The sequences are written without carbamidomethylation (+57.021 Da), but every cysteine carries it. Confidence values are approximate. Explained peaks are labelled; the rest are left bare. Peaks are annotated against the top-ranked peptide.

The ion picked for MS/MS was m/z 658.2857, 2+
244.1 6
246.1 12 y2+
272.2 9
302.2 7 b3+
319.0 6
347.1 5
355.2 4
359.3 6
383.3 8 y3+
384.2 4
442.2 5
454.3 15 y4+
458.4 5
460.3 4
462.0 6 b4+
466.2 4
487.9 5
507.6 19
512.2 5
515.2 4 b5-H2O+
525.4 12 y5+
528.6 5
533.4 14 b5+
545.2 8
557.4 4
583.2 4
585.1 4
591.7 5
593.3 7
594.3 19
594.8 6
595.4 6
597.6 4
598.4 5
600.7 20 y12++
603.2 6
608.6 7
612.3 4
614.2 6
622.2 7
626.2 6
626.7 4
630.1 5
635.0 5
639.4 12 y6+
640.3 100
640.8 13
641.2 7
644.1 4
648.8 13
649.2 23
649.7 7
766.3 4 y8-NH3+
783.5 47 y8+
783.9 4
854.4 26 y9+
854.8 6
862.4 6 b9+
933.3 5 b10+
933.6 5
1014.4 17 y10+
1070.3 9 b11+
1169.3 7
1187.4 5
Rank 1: DGECAGSNAAHVK
Assignment confidence: confident, 99%
Lower-ranked matches: none found
Modified residues: only the fixed ones; Error: -4.1 ppm; Protein match: ShKT domain-containing protein (AB1Y20_010548, A0AB34IRD8); Position in protein: 37-49; Organism: Prymnesium parvum; Precursor neutral mass: 1314.557 Da

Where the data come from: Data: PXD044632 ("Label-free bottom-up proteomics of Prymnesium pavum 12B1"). Sample: Prymnesium parvum. Recorded for this sample: strain: 12B1; material: lyophilized cell pellet; extract: tryptic peptides (urea/SDS lysate). Proteins were cut into peptides with trypsin. Tandem mass spectra were obtained on Orbitrap Fusion by means of CID fragmentation. MS2 resolution: low (0.5 m/z tolerance).